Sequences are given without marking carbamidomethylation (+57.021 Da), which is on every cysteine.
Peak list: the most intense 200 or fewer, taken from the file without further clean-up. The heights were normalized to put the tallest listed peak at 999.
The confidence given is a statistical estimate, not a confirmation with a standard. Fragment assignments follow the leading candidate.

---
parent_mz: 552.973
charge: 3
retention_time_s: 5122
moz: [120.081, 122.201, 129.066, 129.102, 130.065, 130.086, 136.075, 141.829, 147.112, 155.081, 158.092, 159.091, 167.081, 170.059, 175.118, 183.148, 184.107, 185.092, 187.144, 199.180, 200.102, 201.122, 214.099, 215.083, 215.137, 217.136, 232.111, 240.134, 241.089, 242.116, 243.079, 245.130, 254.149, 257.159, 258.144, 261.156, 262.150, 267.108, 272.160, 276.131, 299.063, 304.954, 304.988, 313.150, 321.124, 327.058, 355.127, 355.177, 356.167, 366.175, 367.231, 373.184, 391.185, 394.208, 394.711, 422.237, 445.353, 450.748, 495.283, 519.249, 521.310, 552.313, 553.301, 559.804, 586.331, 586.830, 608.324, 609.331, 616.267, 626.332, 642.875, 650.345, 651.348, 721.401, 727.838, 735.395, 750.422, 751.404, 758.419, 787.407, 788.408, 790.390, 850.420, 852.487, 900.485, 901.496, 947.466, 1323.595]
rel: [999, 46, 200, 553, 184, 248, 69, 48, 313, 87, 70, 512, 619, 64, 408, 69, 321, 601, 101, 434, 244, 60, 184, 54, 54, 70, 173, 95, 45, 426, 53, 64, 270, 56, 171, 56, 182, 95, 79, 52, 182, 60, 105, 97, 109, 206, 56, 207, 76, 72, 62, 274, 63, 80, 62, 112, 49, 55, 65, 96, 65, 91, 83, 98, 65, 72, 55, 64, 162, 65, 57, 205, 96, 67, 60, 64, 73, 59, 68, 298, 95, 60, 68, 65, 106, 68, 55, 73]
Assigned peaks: y1 (147.11); y3 (422.24); y4 (521.31); y4^2 (261.16); y5 (650.35); y6 (787.41); y6^2 (394.21); y7 (900.49); y7^2 (450.75); y10^2 (586.33); y11^2 (642.88); b3 (373.18); y1-H2O (129.10); y1-NH3 (130.09); y2-H2O (257.16); y2-NH3 (258.14); b2-NH3 (243.08); b3-H2O (355.18); b3-NH3 (356.17); b6-H2O (626.33); b8-H2O (852.49); b9-H2O^2 (495.28); b10-H2O^2 (559.80); b11-H2O^2 (609.33); a2 (232.11); int(IGT-H2O) (254.15); int(IGT) (272.16); int(HEV) (366.18); imm(F) (120.08); y6^2 iso1 (394.71); y10^2 iso1 (586.83); y5 iso1 (651.35); y6 iso1 (788.41); y7 iso1 (901.50)
Likeliest peptide: QMLIGTILHEVFQK (secure, 99%)
Mods: none; Calculated mass: 1655.9069 Da; Share of listed intensity explained: 42%; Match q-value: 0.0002; Source protein: DNA replication ATP-dependent helicase/nuclease DNA2 (Dna2, Q6ZQJ5); Protein positions: 156-169; Neutral mass: 1655.897 Da; Stretches of unproven order: Q1-L3, G5-I7, F12-Q13

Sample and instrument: Species: Mus musculus. Experimental condition: material: male germ cells; fraction: fraction 5. Peptides were generated by digestion with trypsin. Instrument: Q Exactive HF, HCD.